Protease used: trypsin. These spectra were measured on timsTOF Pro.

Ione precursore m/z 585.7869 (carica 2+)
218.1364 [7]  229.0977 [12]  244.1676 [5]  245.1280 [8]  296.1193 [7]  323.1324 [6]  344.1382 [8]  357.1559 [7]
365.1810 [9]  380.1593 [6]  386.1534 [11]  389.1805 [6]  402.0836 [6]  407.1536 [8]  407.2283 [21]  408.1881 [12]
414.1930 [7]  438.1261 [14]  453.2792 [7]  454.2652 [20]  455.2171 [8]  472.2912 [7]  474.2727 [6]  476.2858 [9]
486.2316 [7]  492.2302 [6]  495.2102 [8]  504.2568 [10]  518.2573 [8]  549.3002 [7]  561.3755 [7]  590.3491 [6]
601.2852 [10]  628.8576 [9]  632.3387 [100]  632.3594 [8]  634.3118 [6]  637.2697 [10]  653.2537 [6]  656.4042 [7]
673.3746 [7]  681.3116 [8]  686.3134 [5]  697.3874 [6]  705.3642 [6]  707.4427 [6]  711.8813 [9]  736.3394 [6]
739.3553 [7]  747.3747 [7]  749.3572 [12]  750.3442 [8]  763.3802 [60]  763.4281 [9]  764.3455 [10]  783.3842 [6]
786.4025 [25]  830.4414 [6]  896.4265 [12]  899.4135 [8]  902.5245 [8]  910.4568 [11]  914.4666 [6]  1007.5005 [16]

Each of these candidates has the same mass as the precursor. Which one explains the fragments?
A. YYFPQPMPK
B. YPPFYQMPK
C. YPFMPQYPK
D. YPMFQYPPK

Option: C; peptide: YPFMPQYPK. The counts of b and y ions that match are 3 for A, 4 for B, 9 for C and 5 for D.

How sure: 0.99
Ion assignments:
m/z 632.3387: y5
m/z 763.3802: y6
m/z 407.2283: y3
m/z 1007.5005: y8
m/z 408.1881: b3
m/z 910.4568: y7
m/z 504.2568: y8++
m/z 764.3455: b6
m/z 518.2573: y4-NH3
m/z 486.2316: int. PQYP
m/z 357.1559: int. MPQ
m/z 389.1805: int. PQY
m/z 244.1676: y2